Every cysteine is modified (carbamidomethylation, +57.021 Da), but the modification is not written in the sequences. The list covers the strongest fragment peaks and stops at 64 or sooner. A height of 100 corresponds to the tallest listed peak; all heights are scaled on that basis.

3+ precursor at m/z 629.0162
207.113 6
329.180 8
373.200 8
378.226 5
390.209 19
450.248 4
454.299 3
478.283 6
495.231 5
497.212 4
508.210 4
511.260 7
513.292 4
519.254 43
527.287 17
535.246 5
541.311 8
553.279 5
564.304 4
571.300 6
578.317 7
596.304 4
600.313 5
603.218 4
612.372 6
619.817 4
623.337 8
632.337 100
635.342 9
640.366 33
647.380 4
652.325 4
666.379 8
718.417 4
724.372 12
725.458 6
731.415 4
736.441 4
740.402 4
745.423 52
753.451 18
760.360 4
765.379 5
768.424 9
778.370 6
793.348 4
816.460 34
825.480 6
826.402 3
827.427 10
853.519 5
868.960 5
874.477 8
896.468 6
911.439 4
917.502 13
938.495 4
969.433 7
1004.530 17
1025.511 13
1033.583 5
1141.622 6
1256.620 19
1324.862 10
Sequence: ILNGEILQSTAIIESQR (confidence 0.99)
PTMs: none; Monoisotopic mass: 1884.0316 Da; Mass error: -2.6 ppm; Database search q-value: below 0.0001; Protein match: Response regulator receiver protein (Fjoh_2083, A5FI58); Species: Flavobacterium johnsoniae; Residues whose order the peaks leave open: I1-E5, S15-R17
Explained peaks: 329.18 is LQS internal | 390.21 is y3 | 450.25 is y8-H2O 2+ | 519.25 is y4 | 527.29 is b5 | 612.37 is a6 | 623.34 is y11 2+ | 632.34 is y5 | 640.37 is b6 | 725.46 is a7 | 745.42 is y6 | 753.45 is b7 | 816.46 is y7 | 917.50 is y8 | 1004.53 is y9

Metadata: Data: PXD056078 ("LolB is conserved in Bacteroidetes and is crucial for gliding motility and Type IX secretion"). Derived from Flavobacterium johnsoniae. Digested with trypsin. Instrument used: timsTOF Pro.